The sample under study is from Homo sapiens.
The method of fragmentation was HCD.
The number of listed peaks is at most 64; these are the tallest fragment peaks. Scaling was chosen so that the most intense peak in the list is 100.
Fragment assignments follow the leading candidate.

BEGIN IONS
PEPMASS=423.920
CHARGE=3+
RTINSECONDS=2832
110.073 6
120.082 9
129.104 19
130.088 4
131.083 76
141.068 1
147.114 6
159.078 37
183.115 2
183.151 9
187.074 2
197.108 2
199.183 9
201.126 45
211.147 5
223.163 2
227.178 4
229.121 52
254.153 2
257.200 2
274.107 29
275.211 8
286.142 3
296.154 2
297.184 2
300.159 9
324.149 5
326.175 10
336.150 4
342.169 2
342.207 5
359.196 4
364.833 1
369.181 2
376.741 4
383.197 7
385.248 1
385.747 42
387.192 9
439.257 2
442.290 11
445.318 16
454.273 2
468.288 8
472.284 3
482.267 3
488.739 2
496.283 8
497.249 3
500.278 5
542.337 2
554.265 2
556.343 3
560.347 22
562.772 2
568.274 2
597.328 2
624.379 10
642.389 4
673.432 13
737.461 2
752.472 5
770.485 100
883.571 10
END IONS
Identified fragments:
* 129.104 = y1-H2O
* 130.088 = y1-NH3
* 131.083 = a2
* 141.068 = b2-H2O
* 147.114 = y1
* 159.078 = b2
* 183.151 = internal-LP-CO
* 187.074 = internal-AD
* 199.183 = internal-LL-CO
* 201.126 = internal-DL-CO
* 211.147 = internal-LP
* 223.163 = y4 2+
* 227.178 = internal-LL
* 229.121 = internal-DL
* 257.200 = y2-H2O
* 274.107 = b3
* 275.211 = y2
* 286.142 = internal-LDG
* 300.159 = internal-ADL
* 326.175 = internal-PLD
* 342.207 = internal-DLL
* 359.196 = a4
* 369.181 = b4-H2O
* 376.741 = y7-H2O 2+
* 383.197 = internal-PLDG
* 385.747 = y7 2+
* 387.192 = b4
* 439.257 = internal-DLLP
* 442.290 = y8 2+
* 445.318 = y4
* 472.284 = a5
* 482.267 = b5-H2O
* 496.283 = internal-PLDGL
* 500.278 = b5
* 542.337 = y5-H2O
* 556.343 = y10 2+
* 560.347 = y5
* 597.328 = b6
* 624.379 = internal-PLDGLK
* 673.432 = y6
* 752.472 = y7-H2O
* 770.485 = y7
* 883.571 = y8
Best hit: SADLLPLDGLKK
Probability correct: 0.99
Alternative assignments: none
PTMs: none; Formula: C57H100N14O18; Theoretical neutral mass: 1268.7340 Da; Intensity explained: 91%; Backbone bonds with an ion: 9 of 11; Protein match: Nuclear receptor-interacting protein 3 (NRIP3, Q9NQ35); Protein positions: 40-51; Protein's organism: Homo sapiens; Neutral mass: 1268.738 Da